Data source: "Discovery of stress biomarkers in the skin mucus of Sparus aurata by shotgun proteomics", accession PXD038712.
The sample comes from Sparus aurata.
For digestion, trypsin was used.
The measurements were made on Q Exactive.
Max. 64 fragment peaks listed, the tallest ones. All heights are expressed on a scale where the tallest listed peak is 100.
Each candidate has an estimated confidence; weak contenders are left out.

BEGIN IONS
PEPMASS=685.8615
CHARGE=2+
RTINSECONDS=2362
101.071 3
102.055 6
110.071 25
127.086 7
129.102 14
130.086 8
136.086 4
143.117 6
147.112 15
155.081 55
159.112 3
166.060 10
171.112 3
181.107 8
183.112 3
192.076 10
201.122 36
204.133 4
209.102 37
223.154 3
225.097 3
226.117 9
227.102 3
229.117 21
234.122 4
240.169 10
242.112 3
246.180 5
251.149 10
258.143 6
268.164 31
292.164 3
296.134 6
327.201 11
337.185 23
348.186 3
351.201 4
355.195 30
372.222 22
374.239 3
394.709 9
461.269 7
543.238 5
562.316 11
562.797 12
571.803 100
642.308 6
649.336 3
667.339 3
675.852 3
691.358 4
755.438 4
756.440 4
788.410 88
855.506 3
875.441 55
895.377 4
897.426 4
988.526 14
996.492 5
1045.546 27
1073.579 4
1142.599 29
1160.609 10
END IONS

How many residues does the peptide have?
Its length is 13 residues.

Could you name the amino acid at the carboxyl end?
It is lysine (K).

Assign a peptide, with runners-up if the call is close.
  VEPGLSPETSQVK, 0.99

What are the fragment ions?
  101.071 Imm-Q
  102.055 Imm-E
  127.086 int(PG-CO)
  129.102 y1-H2O
  130.086 y1-NH3
  143.117 int(GL-CO)
  147.112 y1
  155.081 int(PG)
  171.112 int(GL)
  201.122 a2
  227.102 int(EP)
  229.117 b2
  246.180 y2
  258.143 int(GLS)
  268.164 int(PGL)
  355.195 int(PGLS)
  374.239 y3
  394.709 y7(2+)
  461.269 y4
  543.238 int(PETSQ)
  562.316 y5
  562.797 y11-H2O(2+)
  571.803 y11(2+)
  642.308 int(PETSQV)
  691.358 y6
  788.410 y7
  875.441 y8
  988.526 y9
  1045.546 y10
  1142.599 y11